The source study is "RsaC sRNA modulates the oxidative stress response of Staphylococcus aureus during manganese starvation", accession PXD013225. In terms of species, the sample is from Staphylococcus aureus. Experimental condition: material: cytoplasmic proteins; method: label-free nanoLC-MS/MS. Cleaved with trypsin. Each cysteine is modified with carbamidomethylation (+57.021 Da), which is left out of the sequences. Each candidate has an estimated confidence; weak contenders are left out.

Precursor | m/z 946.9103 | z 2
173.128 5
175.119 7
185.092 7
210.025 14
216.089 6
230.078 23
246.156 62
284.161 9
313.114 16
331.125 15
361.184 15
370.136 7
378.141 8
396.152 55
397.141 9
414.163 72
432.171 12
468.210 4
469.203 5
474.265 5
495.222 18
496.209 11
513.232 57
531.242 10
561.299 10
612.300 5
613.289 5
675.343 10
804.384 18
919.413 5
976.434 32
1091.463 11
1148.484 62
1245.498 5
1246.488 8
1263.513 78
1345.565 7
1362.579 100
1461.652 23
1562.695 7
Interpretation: DNTTVVDGDGDENSIDAR
Confidence: 99%
PTMs: none; Molecular formula: C73H117N23O36; Share of listed intensity explained: 81%; Backbone bonds with an ion: 16 of 17; Order not fixed by the main ion series: D1-N2
Explained peaks: y1 +R at 175.119 | y2 +A at 246.156 | y3 +D at 361.184 | y4 +I at 474.265 | y5 +S at 561.299 | y6 +N at 675.343 | y7 +E at 804.384 | y8 +D at 919.413 | y9 +G at 976.434 | y10 +D at 1091.463 | y11 +G at 1148.484 | y12 +D at 1263.513 | y13 +V at 1362.579 | y14 +V at 1461.652 | y15 +T at 1562.695 | b2 +DN at 230.078 | b3 +T at 331.125 | b4 +T at 432.171 | b5 +V at 531.242 | y12-H2O at 1245.498 | y12-NH3 at 1246.488 | b3-H2O at 313.114 | b4-H2O at 414.163 | b5-H2O at 513.232 | b6-H2O at 612.300 | b6-NH3 at 613.289